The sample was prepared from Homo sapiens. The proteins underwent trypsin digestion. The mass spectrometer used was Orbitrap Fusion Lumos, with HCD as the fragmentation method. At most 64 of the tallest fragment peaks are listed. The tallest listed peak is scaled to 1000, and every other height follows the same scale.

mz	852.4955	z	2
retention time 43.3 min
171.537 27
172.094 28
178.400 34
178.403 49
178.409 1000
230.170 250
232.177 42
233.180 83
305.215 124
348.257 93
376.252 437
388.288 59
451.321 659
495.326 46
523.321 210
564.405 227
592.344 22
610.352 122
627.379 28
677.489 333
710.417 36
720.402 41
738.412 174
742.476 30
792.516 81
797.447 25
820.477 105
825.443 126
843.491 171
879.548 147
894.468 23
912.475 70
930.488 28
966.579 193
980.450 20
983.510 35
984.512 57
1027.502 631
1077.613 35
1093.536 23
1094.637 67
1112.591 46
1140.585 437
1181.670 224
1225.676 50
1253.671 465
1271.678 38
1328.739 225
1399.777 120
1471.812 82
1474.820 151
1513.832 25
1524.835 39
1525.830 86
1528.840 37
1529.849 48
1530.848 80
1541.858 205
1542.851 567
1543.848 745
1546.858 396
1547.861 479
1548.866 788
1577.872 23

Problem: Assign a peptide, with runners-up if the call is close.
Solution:
#1 (+304.21)-AFSQSSDLIK(+304.21) (0.99)

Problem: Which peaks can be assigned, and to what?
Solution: 305.215 cleaved tag; 348.257 a1; 376.252 b1; 451.321 y1; 495.326 a2; 523.321 b2; 564.405 y2; 592.344 b3-H2O; 610.352 b3; 677.489 y3; 710.417 a4; 720.402 b4-H2O; 738.412 b4; 792.516 y4; 797.447 a5; 825.443 b5; 843.491 p-H2O++; 879.548 y5; 894.468 b6-H2O; 912.475 b6; 966.579 y6; 1027.502 b7; 1077.613 y7-NH3; 1094.637 y7; 1112.591 a8; 1140.585 b8; 1181.670 y8; 1225.676 a9; 1253.671 b9; 1328.739 y9

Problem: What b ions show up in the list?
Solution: b1, b2, b3, b4, b5, b6, b7, b8 and b9.

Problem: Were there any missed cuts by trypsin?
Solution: No missed sites.